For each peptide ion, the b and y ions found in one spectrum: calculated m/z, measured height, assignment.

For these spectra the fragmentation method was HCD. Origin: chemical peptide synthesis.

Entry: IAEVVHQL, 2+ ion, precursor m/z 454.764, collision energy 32
397.2194   100% "y3"
795.4359   66% "y7"
185.1284   59% "b2"
724.3988   46% "y6"
496.2878   28% "y4"
595.3562   24% "y5"
398.2216   22% "y7(2+)"
314.1711   20% "b3"
260.1605   16% "y2"
132.1019   11% "y1"
777.4254   6% "b7"

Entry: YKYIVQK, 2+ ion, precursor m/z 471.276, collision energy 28
650.3872   100% "y5"
147.1128   47% "y1"
292.1656   20% "b2"
374.2398   20% "y3"
778.4822   19% "y6"
389.7447   17% "y6(2+)"
487.3239   16% "y4"
275.1714   15% "y2"
568.3130   13% "b4"
455.2289   8% "b3"
244.1656   5% "y4(2+)"
667.3813   4% "b5"

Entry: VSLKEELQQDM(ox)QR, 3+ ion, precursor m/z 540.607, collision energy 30
693.2985   100% "y5"
565.2399   67% "y4"
760.8723   60% "y12(2+)"
686.3719   52% "b6"
799.4560   43% "b7"
717.3563   34% "y11(2+)"
450.2129   31% "y3"
187.1077   28% "b2"
660.8143   25% "y10(2+)"
821.3571   22% "y6"
175.1190   13% "y1"
303.1775   12% "y2"
927.5146   11% "b8"
1192.5262   10% "y9"
1063.4836   8% "y8"
347.1529   6% "y5(2+)"
464.2609   6% "b8(2+)"
557.3293   6% "b5"
934.4411   6% "y7"
400.2316   5% "b7(2+)"
411.1822   5% "y6(2+)"
343.6896   3% "b6(2+)"
283.1236   1% "y4(2+)"
428.2867   1% "b4"

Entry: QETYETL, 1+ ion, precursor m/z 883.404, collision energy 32
359.1561   100% "b3"
258.1085   97% "b2"
233.1496   35% "y2"
132.1019   17% "y1"
651.2620   16% "b5"
522.2195   15% "b4"
362.1922   7% "y3"
752.3098   7% "b6"

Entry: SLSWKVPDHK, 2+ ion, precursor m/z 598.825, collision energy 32
284.1717   100% "y2"
496.2514   90% "y4"
701.3981   54% "b6"
595.3198   50% "y5"
201.1234   49% "b2"
498.7667   42% "y8(2+)"
723.4148   41% "y6"
996.5261   35% "y8"
288.1554   25% "b3"
913.4778   25% "b8"
147.1128   23% "y1"
909.4941   19% "y7"
455.2507   13% "y7(2+)"
602.3297   11% "b5"
525.7720   8% "b9(2+)"
1050.5367   8% "b9"
399.1987   6% "y3"
474.2347   6% "b4"
362.2110   5% "y6(2+)"
555.3087   5% "y9(2+)"